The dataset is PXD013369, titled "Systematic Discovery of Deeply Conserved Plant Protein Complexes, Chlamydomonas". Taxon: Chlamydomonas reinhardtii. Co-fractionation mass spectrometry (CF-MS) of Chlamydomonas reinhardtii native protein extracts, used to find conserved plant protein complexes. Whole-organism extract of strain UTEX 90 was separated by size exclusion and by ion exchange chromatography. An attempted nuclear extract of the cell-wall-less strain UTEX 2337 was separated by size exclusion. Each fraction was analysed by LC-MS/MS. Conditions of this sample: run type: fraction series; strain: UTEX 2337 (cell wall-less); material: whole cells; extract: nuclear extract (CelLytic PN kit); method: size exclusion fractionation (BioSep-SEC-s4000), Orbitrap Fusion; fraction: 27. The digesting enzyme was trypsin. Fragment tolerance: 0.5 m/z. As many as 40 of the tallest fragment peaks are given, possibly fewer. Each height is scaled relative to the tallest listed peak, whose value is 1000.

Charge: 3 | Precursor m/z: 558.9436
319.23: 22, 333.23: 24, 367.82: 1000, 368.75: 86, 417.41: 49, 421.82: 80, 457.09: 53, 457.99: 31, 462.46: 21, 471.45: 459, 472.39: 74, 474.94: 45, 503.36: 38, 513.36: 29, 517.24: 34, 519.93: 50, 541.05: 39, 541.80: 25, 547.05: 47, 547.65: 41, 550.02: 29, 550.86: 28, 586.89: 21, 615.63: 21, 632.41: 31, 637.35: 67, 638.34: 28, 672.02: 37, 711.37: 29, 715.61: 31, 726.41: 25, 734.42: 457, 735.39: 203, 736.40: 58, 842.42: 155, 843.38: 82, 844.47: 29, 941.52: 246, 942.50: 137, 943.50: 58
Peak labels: 637.35 (y(5)+), 734.42 (y(6)+ +P), 367.82 (y(6)++), 417.41 (y(7)++ +V), 711.37 (b(6)+), 842.42 (b(7)+ +M), 421.82 (b(7)++), 941.52 (b(8)+ +V), 471.45 (b(8)++), 638.34 (y(5)+ isotope), 735.39 (y(6)+ isotope), 843.38 (b(7)+ isotope), 942.50 (b(8)+ isotope)
Match: THLDLMMVPPMSFR
Est. probability: 0.90
Modifications: none | Calculated monoisotopic mass: 1673.8092 Da | Share of listed intensity explained: 74% | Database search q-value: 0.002 | Protein: Low-CO2 inducible protein LCIC (LciC, Q75NZ1) | Protein's organism: Chlamydomonas reinhardtii | Measured neutral mass: 1673.809 Da